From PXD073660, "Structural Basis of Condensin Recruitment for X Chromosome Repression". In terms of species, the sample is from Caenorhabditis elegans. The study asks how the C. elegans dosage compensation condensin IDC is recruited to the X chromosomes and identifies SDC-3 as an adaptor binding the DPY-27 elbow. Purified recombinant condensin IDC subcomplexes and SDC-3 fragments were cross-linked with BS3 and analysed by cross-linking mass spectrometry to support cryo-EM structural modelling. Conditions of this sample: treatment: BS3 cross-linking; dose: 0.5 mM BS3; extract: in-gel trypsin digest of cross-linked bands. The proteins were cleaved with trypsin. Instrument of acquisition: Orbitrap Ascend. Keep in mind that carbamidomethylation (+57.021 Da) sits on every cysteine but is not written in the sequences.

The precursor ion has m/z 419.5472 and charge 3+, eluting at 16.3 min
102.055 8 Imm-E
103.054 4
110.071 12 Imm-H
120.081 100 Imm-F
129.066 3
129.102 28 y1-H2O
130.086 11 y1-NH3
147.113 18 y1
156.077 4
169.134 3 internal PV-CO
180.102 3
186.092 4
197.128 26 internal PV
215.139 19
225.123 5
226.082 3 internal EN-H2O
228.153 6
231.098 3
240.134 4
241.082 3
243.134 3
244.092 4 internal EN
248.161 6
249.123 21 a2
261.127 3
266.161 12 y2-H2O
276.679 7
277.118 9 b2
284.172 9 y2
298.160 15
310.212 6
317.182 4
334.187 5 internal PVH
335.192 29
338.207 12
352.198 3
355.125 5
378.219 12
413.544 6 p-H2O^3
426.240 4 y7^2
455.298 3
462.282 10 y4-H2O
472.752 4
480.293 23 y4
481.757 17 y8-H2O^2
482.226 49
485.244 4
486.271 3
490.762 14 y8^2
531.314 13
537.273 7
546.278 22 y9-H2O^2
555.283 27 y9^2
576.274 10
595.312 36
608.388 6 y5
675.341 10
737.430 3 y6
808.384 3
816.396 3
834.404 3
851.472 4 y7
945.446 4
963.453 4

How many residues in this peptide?
Peptide length = 10 residues.

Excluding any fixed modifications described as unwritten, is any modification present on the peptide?
No, none.

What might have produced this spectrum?
FEENEKPVHK
Estimated confidence: firm, 99%

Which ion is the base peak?
m/z: 120.081 | Ion: Imm-F | Description: the immonium ion of phenylalanine

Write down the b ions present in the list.
b2.

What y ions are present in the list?
y1, y2, y4, y5, y6, y7, y8 and y9.

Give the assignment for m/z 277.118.
Ion b2 is the peak at m/z 277.118: the first 2 residues (FE), charge 1+.